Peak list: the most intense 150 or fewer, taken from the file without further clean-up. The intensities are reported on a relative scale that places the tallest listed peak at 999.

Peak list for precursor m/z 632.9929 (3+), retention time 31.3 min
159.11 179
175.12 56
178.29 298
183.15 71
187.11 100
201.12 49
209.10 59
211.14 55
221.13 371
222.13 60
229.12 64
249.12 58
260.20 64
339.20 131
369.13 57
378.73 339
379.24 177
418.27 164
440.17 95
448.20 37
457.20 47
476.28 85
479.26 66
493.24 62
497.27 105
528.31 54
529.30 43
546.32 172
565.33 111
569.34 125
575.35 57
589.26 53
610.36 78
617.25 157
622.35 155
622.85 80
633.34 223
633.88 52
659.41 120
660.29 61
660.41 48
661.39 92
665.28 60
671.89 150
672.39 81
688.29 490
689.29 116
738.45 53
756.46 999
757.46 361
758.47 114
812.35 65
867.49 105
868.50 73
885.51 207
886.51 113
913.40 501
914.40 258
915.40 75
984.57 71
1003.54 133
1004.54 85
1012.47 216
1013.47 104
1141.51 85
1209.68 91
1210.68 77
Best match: TFC[+57.0215]AHAPGAVEPLQSAIK - secure, 99%
PTMs: carbamidomethylation on C3
Explained intensity: 75%
Fragment annotation:
m/z 260.20: y2
m/z 418.27: y4
m/z 546.32: y5
m/z 659.41: y6
m/z 756.46: y7
m/z 378.73: y7++
m/z 885.51: y8
m/z 984.57: y9
m/z 528.31: y10++
m/z 1209.68: y12
m/z 249.12: b2
m/z 617.25: b5
m/z 688.29: b6
m/z 913.40: b9
m/z 457.20: b9++
m/z 1012.47: b10
m/z 1141.51: b11
m/z 201.12: y4-NH3++
m/z 529.30: y5-NH3
m/z 738.45: y7-H2O
m/z 867.49: y8-H2O
m/z 448.20: b9-H2O++
m/z 221.13: a2
m/z 589.26: a5
m/z 660.29: a6
m/z 183.15: PL-CO internal
m/z 209.10: AH internal
m/z 211.14: PL internal
m/z 229.12: VE internal
m/z 339.20: PLQ internal
m/z 369.13: C[+57.0215]AH internal
m/z 440.17: C[+57.0215]AHA internal
m/z 497.27: PLQSA internal
m/z 610.36: PLQSAI internal
m/z 222.13: a2 isotope
m/z 379.24: y7++ isotope
m/z 660.41: y6 isotope
m/z 689.29: b6 isotope
m/z 757.46: y7 isotope
m/z 758.47: y7 2nd isotope
m/z 868.50: y8-H2O isotope
m/z 886.51: y8 isotope
m/z 914.40: b9 isotope
m/z 915.40: b9 2nd isotope
m/z 1013.47: b10 isotope
m/z 1210.68: y12 isotope

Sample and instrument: Organism: Escherichia coli. The sample: run type: fraction series; strain: K12; material: affinity pull-down eluate from cell lysate; genotype: SPA-tagged yacL; treatment: anti-FLAG pull-down, bait YacL; extract: sulfo-SDA crosslinked tryptic peptides, peptide size exclusion fraction; fraction: SEC fraction 08. The enzyme used for digestion was trypsin. Instrument of acquisition: Orbitrap Fusion Lumos.